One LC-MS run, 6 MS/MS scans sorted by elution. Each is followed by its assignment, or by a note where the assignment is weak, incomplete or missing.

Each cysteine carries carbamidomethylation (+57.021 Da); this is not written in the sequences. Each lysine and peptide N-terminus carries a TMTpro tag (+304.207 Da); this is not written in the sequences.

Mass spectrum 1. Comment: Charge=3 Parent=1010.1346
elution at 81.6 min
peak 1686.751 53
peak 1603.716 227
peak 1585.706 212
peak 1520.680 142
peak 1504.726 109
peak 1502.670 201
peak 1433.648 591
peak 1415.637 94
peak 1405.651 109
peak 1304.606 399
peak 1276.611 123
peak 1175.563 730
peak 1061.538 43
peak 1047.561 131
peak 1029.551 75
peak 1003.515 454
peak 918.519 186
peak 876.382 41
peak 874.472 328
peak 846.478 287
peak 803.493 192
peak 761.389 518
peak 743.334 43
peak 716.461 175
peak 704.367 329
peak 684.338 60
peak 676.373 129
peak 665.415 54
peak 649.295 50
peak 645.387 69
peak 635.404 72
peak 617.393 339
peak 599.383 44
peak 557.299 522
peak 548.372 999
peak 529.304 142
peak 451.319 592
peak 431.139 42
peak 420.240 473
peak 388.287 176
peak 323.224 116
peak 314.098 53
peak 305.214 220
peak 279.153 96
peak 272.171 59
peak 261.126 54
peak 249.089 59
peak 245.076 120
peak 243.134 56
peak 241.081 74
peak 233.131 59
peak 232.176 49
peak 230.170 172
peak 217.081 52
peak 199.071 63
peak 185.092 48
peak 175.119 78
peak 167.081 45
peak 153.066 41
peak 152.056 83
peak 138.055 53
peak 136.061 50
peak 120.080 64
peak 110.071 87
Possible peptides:
- DHFGLEGDEESTM[Oxidation]LEDSVS[Phospho]PK at M+2 - high, 90%
- DHFGLEGDEESTM[Oxidation]LEDS[Phospho]VSPK at M+2 - very low, 5%
Chemical formula: C113[13C]14H199N26[15N]4O50PS; Theoretical neutral mass: 3025.3761 Da; Source protein: Talin-1 (Tln1, P26039)
Fragment matches, taking the likeliest candidate:
peak 1686.751 53 unassigned
peak 1603.716 227 b12-H2O
peak 1585.706 212 unassigned
peak 1520.680 142 b11
peak 1504.726 109 unassigned
peak 1502.670 201 b11-H2O
peak 1433.648 591 b10
peak 1415.637 94 b10-H2O
peak 1405.651 109 y9
peak 1304.606 399 b9
peak 1276.611 123 a9
peak 1175.563 730 b8
peak 1061.538 43 unassigned
peak 1047.561 131 y7-H3PO4
peak 1029.551 75 unassigned
peak 1003.515 454 b6
peak 918.519 186 y6-H3PO4
peak 876.382 41 unassigned
peak 874.472 328 b5
peak 846.478 287 a5
peak 803.493 192 y5-H3PO4
peak 761.389 518 b4
peak 743.334 43 unassigned
peak 716.461 175 y4-H3PO4
peak 704.367 329 b3
peak 684.338 60 unassigned
peak 676.373 129 a3
peak 665.415 54 unassigned
peak 649.295 50 unassigned
peak 645.387 69 unassigned
peak 635.404 72 unassigned
peak 617.393 339 y3-H3PO4
peak 599.383 44 unassigned
peak 557.299 522 b2
peak 548.372 999 y2
peak 529.304 142 a2
peak 451.319 592 y1
peak 431.139 42 internal EGDE
peak 420.240 473 b1
peak 388.287 176 unassigned
peak 323.224 116 unassigned
peak 314.098 53 unassigned
peak 305.214 220 tag ion
peak 279.153 96 b2^2
peak 272.171 59 unassigned
peak 261.126 54 internal M[Oxidation]L
peak 249.089 59 internal TM[Oxidation]
peak 245.076 120 internal DE
peak 243.134 56 internal LE
peak 241.081 74 unassigned
peak 233.131 59 internal M[Oxidation]L-CO
peak 232.176 49 unassigned
peak 230.170 172 unassigned
peak 217.081 52 internal ES
peak 199.071 63 internal ES-H2O
peak 185.092 48 unassigned
peak 175.119 78 unassigned
peak 167.081 45 unassigned
peak 153.066 41 unassigned
peak 152.056 83 unassigned
peak 138.055 53 unassigned
peak 136.061 50 unassigned
peak 120.080 64 imm F
peak 110.071 87 imm H

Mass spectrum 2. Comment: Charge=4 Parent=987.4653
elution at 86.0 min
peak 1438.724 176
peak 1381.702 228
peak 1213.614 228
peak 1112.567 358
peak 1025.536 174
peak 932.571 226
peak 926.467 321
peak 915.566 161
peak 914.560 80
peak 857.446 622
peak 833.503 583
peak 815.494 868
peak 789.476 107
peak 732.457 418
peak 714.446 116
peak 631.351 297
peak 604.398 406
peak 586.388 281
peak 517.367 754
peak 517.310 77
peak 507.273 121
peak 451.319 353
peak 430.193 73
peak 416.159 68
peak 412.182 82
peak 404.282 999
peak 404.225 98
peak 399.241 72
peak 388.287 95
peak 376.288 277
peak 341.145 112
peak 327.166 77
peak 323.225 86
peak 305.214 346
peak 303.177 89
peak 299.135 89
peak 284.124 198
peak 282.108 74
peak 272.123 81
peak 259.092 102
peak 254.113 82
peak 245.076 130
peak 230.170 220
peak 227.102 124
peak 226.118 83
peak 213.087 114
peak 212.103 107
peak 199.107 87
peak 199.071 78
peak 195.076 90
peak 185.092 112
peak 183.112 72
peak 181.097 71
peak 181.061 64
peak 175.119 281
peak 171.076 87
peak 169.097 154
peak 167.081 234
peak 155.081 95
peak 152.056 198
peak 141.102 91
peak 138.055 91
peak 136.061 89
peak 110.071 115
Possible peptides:
- VLSQTVPSSGTNGVSM[Oxidation]PADCTGPATSVS[Phospho]PENLTQR at M+1 - very high, 99%
Chemical formula: C153[13C]7H267N44[15N]2O63PS2; Theoretical neutral mass: 3944.8458 Da; Source protein: Ran-binding protein 3 (Ranbp3, Q9CT10)
Fragment matches:
peak 1438.724 176 y14-H3PO4
peak 1381.702 228 y13-H3PO4
peak 1213.614 228 y11-H3PO4
peak 1112.567 358 y10-H3PO4
peak 1025.536 174 y9-H3PO4
peak 932.571 226 b6
peak 926.467 321 y8-H3PO4
peak 915.566 161 b6-H2O isotope
peak 914.560 80 b6-H2O
peak 857.446 622 y7
peak 833.503 583 b5
peak 815.494 868 b5-H2O
peak 789.476 107 unassigned
peak 732.457 418 b4
peak 714.446 116 b4-H2O
peak 631.351 297 y5
peak 604.398 406 b3
peak 586.388 281 b3-H2O
peak 517.367 754 b2
peak 517.310 77 y4
peak 507.273 121 unassigned
peak 451.319 353 unassigned
peak 430.193 73 internal PSSGT
peak 416.159 68 internal CTGP
peak 412.182 82 unassigned
peak 404.282 999 b1
peak 404.225 98 y3
peak 399.241 72 unassigned
peak 388.287 95 unassigned
peak 376.288 277 a1
peak 341.145 112 internal PEN
peak 327.166 77 internal TGPA
peak 323.225 86 unassigned
peak 305.214 346 tag ion
peak 303.177 89 y2
peak 299.135 89 unassigned
peak 284.124 198 internal PAD
peak 282.108 74 unassigned
peak 272.123 81 internal PSS
peak 259.092 102 unassigned
peak 254.113 82 internal PSS-H2O
peak 245.076 130 unassigned
peak 230.170 220 unassigned
peak 227.102 124 internal PE
peak 226.118 83 internal GPA
peak 213.087 114 unassigned
peak 212.103 107 unassigned
peak 199.107 87 internal PE-CO
peak 199.071 78 unassigned
peak 195.076 90 unassigned
peak 185.092 112 internal PS
peak 183.112 72 unassigned
peak 181.097 71 unassigned
peak 181.061 64 unassigned
peak 175.119 281 y1
peak 171.076 87 unassigned
peak 169.097 154 internal PA
peak 167.081 234 internal PS-H2O
peak 155.081 95 internal GP
peak 152.056 198 unassigned
peak 141.102 91 internal PA-CO
peak 138.055 91 unassigned
peak 136.061 89 unassigned
peak 110.071 115 unassigned

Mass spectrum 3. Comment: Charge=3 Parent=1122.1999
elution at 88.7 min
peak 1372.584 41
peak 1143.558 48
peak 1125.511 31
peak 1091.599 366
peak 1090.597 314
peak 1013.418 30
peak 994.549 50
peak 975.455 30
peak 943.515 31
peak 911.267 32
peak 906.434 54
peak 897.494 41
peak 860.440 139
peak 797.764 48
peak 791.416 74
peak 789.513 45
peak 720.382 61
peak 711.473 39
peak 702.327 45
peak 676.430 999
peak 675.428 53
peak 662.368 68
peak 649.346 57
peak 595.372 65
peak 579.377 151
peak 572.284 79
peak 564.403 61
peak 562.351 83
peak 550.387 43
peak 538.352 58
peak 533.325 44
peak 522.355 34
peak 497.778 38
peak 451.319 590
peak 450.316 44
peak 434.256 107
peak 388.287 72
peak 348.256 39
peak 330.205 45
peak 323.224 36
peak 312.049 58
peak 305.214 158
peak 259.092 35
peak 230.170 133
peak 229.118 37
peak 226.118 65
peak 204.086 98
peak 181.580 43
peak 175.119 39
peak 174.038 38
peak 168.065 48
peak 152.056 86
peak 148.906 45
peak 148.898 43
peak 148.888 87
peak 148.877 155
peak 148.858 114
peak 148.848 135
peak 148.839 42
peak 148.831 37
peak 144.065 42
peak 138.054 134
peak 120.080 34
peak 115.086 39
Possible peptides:
- EGSAAAS[Phospho]PADMELDSDVEIPPGSQSSK at M+1 - high, 90%
Chemical formula: C125[13C]14H226N31[15N]4O56PS; Theoretical neutral mass: 3362.5722 Da; Source protein: Zinc finger CCHC domain-containing protein 8 (Zcchc8, Q9CYA6)
Fragment matches:
peak 1372.584 41 b11
peak 1143.558 48 b10-H3PO4
peak 1125.511 31 unassigned
peak 1091.599 366 y8
peak 1090.597 314 unassigned
peak 1013.418 30 unassigned
peak 994.549 50 y7
peak 975.455 30 unassigned
peak 943.515 31 unassigned
peak 911.267 32 unassigned
peak 906.434 54 unassigned
peak 897.494 41 y6
peak 860.440 139 b7-H3PO4
peak 797.764 48 unassigned
peak 791.416 74 b6
peak 789.513 45 unassigned
peak 720.382 61 b5
peak 711.473 39 unassigned
peak 702.327 45 unassigned
peak 676.430 999 unassigned
peak 675.428 53 unassigned
peak 662.368 68 unassigned
peak 649.346 57 b4
peak 595.372 65 unassigned
peak 579.377 151 unassigned
peak 572.284 79 unassigned
peak 564.403 61 unassigned
peak 562.351 83 unassigned
peak 550.387 43 unassigned
peak 538.352 58 y2
peak 533.325 44 unassigned
peak 522.355 34 unassigned
peak 497.778 38 y7^2
peak 451.319 590 y1
peak 450.316 44 unassigned
peak 434.256 107 b1
peak 388.287 72 unassigned
peak 348.256 39 unassigned
peak 330.205 45 unassigned
peak 323.224 36 unassigned
peak 312.049 58 unassigned
peak 305.214 158 tag ion
peak 259.092 35 unassigned
peak 230.170 133 unassigned
peak 229.118 37 unassigned
peak 226.118 65 unassigned
peak 204.086 98 unassigned
peak 181.580 43 unassigned
peak 175.119 39 unassigned
peak 174.038 38 unassigned
peak 168.065 48 unassigned
peak 152.056 86 unassigned
peak 148.906 45 unassigned
peak 148.898 43 unassigned
peak 148.888 87 unassigned
peak 148.877 155 unassigned
peak 148.858 114 unassigned
peak 148.848 135 unassigned
peak 148.839 42 unassigned
peak 148.831 37 unassigned
peak 144.065 42 unassigned
peak 138.054 134 unassigned
peak 120.080 34 unassigned
peak 115.086 39 unassigned

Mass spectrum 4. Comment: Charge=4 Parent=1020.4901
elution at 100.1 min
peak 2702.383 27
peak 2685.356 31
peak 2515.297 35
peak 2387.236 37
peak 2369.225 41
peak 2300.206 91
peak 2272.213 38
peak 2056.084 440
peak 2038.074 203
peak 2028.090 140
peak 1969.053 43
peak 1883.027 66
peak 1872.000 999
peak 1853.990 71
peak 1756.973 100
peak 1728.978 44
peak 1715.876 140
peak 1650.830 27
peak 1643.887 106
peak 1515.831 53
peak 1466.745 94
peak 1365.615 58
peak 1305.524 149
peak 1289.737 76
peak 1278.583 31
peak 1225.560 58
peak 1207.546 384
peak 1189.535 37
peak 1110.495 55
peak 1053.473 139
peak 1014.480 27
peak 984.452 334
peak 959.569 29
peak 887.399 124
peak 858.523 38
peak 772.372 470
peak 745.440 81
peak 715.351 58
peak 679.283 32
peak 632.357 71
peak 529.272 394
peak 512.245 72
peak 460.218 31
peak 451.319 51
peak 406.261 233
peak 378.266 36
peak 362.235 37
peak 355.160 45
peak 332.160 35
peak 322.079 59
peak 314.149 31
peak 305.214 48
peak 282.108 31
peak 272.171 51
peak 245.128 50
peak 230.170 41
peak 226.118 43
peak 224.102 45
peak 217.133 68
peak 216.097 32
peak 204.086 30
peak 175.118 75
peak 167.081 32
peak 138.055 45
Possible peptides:
- TPELLTSSRPEQLDPSPFSQT[Phospho]SAPGSPN[Deamidated]GWPQER - high, 90%
Chemical formula: C168[13C]7H270N45[15N]2O63P; Theoretical neutral mass: 4077.9282 Da; Precursor error: +0.8 ppm; Source protein: Tensin-2 (Tns2, Q8CGB6)
Fragment matches:
peak 2702.383 27 unassigned
peak 2685.356 31 b22-H3PO4
peak 2515.297 35 b20
peak 2387.236 37 b19
peak 2369.225 41 b19-H2O
peak 2300.206 91 b18
peak 2272.213 38 a18
peak 2056.084 440 b16
peak 2038.074 203 b16-H2O
peak 2028.090 140 a16
peak 1969.053 43 b15
peak 1883.027 66 unassigned
peak 1872.000 999 b14
peak 1853.990 71 b14-H2O
peak 1756.973 100 b13
peak 1728.978 44 a13
peak 1715.876 140 unassigned
peak 1650.830 27 unassigned
peak 1643.887 106 b12
peak 1515.831 53 b11
peak 1466.745 94 unassigned
peak 1365.615 58 y13-H2O
peak 1305.524 149 unassigned
peak 1289.737 76 b9
peak 1278.583 31 y12-H2O
peak 1225.560 58 y11
peak 1207.546 384 y11-H2O
peak 1189.535 37 unassigned
peak 1110.495 55 y10-H2O
peak 1053.473 139 y9-H2O
peak 1014.480 27 unassigned
peak 984.452 334 y8
peak 959.569 29 b6
peak 887.399 124 y7
peak 858.523 38 b5
peak 772.372 470 y6
peak 745.440 81 b4
peak 715.351 58 y5
peak 679.283 32 unassigned
peak 632.357 71 b3
peak 529.272 394 y4
peak 512.245 72 y4-NH3
peak 460.218 31 internal PFSQ
peak 451.319 51 unassigned
peak 406.261 233 b1
peak 378.266 36 a1
peak 362.235 37 unassigned
peak 355.160 45 internal PEQ
peak 332.160 35 internal SPF
peak 322.079 59 unassigned
peak 314.149 31 internal SPF-H2O
peak 305.214 48 tag ion
peak 282.108 31 unassigned
peak 272.171 51 unassigned
peak 245.128 50 internal PF
peak 230.170 41 unassigned
peak 226.118 43 internal PQ
peak 224.102 45 unassigned
peak 217.133 68 internal PF-CO
peak 216.097 32 internal SQ
peak 204.086 30 unassigned
peak 175.118 75 y1
peak 167.081 32 unassigned
peak 138.055 45 unassigned

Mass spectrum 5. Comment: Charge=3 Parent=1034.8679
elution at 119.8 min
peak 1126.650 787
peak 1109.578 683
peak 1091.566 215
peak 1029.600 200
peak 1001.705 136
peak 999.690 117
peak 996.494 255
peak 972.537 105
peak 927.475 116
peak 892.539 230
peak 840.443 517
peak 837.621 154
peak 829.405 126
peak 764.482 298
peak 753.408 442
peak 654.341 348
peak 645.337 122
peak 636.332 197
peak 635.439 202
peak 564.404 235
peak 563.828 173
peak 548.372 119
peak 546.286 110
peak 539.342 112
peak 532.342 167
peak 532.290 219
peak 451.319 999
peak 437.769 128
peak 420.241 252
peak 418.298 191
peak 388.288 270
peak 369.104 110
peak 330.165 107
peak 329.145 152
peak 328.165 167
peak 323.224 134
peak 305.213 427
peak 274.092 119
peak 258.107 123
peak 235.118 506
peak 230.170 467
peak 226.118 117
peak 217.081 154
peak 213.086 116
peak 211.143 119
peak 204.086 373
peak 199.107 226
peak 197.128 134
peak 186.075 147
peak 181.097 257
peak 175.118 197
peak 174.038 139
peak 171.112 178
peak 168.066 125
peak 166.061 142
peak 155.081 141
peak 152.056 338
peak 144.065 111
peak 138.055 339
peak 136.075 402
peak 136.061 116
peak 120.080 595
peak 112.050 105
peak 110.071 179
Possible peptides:
- DSFVSSS[Phospho]LPTFFYIPHQEALK at M+1 - high, 85%
- DSFVSSSLPT[Phospho]FFYIPHQEALK at M+1 - very low, 5%
Chemical formula: C130[13C]14H216N27[15N]4O42P; Theoretical neutral mass: 3100.5808 Da; Source protein: Unconventional myosin-IXa (Myo9a, Q8C170)
Fragment matches, taking the likeliest candidate:
peak 1126.650 787 y7
peak 1109.578 683 b8-H3PO4
peak 1091.566 215 unassigned
peak 1029.600 200 y6
peak 1001.705 136 unassigned
peak 999.690 117 unassigned
peak 996.494 255 b7-H3PO4
peak 972.537 105 unassigned
peak 927.475 116 b6
peak 892.539 230 y5
peak 840.443 517 b5
peak 837.621 154 unassigned
peak 829.405 126 unassigned
peak 764.482 298 y4
peak 753.408 442 b4
peak 654.341 348 b3
peak 645.337 122 unassigned
peak 636.332 197 b3-H2O
peak 635.439 202 y3
peak 564.404 235 y2
peak 563.828 173 y7^2
peak 548.372 119 unassigned
peak 546.286 110 unassigned
peak 539.342 112 unassigned
peak 532.342 167 unassigned
peak 532.290 219 unassigned
peak 451.319 999 y1
peak 437.769 128 y5-H2O^2
peak 420.241 252 b1
peak 418.298 191 unassigned
peak 388.288 270 unassigned
peak 369.104 110 unassigned
peak 330.165 107 unassigned
peak 329.145 152 internal QEA
peak 328.165 167 unassigned
peak 323.224 134 unassigned
peak 305.213 427 tag ion
peak 274.092 119 unassigned
peak 258.107 123 internal QE
peak 235.118 506 internal PH
peak 230.170 467 unassigned
peak 226.118 117 unassigned
peak 217.081 154 unassigned
peak 213.086 116 unassigned
peak 211.143 119 internal LP
peak 204.086 373 unassigned
peak 199.107 226 internal PT
peak 197.128 134 unassigned
peak 186.075 147 unassigned
peak 181.097 257 internal PT-H2O
peak 175.118 197 unassigned
peak 174.038 139 unassigned
peak 171.112 178 internal PT-CO
peak 168.066 125 unassigned
peak 166.061 142 unassigned
peak 155.081 141 unassigned
peak 152.056 338 unassigned
peak 144.065 111 unassigned
peak 138.055 339 unassigned
peak 136.075 402 imm Y
peak 136.061 116 unassigned
peak 120.080 595 imm F
peak 112.050 105 unassigned
peak 110.071 179 imm H

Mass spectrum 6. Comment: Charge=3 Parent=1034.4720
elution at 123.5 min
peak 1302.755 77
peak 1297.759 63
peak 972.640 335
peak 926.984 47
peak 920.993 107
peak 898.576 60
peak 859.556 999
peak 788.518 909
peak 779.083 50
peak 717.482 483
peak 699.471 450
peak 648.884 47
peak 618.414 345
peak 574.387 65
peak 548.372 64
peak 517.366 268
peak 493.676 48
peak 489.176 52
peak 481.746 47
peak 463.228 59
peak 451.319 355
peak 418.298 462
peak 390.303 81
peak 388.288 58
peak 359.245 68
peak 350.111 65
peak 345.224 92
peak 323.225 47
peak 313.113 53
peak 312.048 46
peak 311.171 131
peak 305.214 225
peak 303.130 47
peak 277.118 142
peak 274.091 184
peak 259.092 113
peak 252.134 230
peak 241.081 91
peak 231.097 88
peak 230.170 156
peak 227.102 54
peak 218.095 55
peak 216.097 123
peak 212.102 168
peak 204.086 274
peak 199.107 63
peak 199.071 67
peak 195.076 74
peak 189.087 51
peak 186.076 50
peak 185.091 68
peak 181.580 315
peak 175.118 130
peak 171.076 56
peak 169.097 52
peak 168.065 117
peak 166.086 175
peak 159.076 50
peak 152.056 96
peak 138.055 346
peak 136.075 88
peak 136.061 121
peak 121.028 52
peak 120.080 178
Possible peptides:
- IVTVAAISQDSNPAT[Phospho]PNVS[Phospho]TNMEEF at M+2 - very low, 25%
- IVTVAAISQDS[Phospho]NPAT[Phospho]PNVSTNMEEF at M+2 - very low, 15%
- IVTVAAISQDSNPAT[Phospho]PNVST[Phospho]NMEEF at M+2 - very low, 15%
- IVTVAAISQDS[Phospho]NPATPNVS[Phospho]TNMEEF at M+2 - very low, 10%
Fragment matches, taking the likeliest candidate:
peak 1302.755 77 b10
peak 1297.759 63 unassigned
peak 972.640 335 b7
peak 926.984 47 unassigned
peak 920.993 107 unassigned
peak 898.576 60 unassigned
peak 859.556 999 b6
peak 788.518 909 b5
peak 779.083 50 unassigned
peak 717.482 483 b4
peak 699.471 450 b4-H2O
peak 648.884 47 unassigned
peak 618.414 345 b3
peak 574.387 65 unassigned
peak 548.372 64 unassigned
peak 517.366 268 b2
peak 493.676 48 unassigned
peak 489.176 52 unassigned
peak 481.746 47 unassigned
peak 463.228 59 unassigned
peak 451.319 355 unassigned
peak 418.298 462 b1
peak 390.303 81 a1
peak 388.288 58 unassigned
peak 359.245 68 unassigned
peak 350.111 65 internal PAT[Phospho]
peak 345.224 92 unassigned
peak 323.225 47 unassigned
peak 313.113 53 unassigned
peak 312.048 46 unassigned
peak 311.171 131 internal PNV
peak 305.214 225 tag ion
peak 303.130 47 unassigned
peak 277.118 142 y2-H2O
peak 274.091 184 unassigned
peak 259.092 113 internal EE
peak 252.134 230 unassigned
peak 241.081 91 internal EE-H2O
peak 231.097 88 internal EE-CO
peak 230.170 156 unassigned
peak 227.102 54 unassigned
peak 218.095 55 unassigned
peak 216.097 123 internal SQ
peak 212.102 168 internal NP
peak 204.086 274 unassigned
peak 199.107 63 unassigned
peak 199.071 67 unassigned
peak 195.076 74 unassigned
peak 189.087 51 unassigned
peak 186.076 50 unassigned
peak 185.091 68 unassigned
peak 181.580 315 unassigned
peak 175.118 130 unassigned
peak 171.076 56 unassigned
peak 169.097 52 internal PA
peak 168.065 117 unassigned
peak 166.086 175 y1
peak 159.076 50 unassigned
peak 152.056 96 unassigned
peak 138.055 346 unassigned
peak 136.075 88 unassigned
peak 136.061 121 unassigned
peak 121.028 52 unassigned
peak 120.080 178 imm F

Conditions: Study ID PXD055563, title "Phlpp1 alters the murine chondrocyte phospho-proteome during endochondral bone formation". The sample comes from Mus musculus. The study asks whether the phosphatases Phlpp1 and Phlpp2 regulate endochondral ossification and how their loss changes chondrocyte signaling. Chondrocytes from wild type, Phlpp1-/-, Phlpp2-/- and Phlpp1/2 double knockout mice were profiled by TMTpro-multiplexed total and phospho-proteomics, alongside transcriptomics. Sample conditions: material: chondrocytes; extract: phosphopeptide enriched (Fe-NTA); fraction: 08. The digestion used trypsin. Spectra from Orbitrap Fusion Lumos.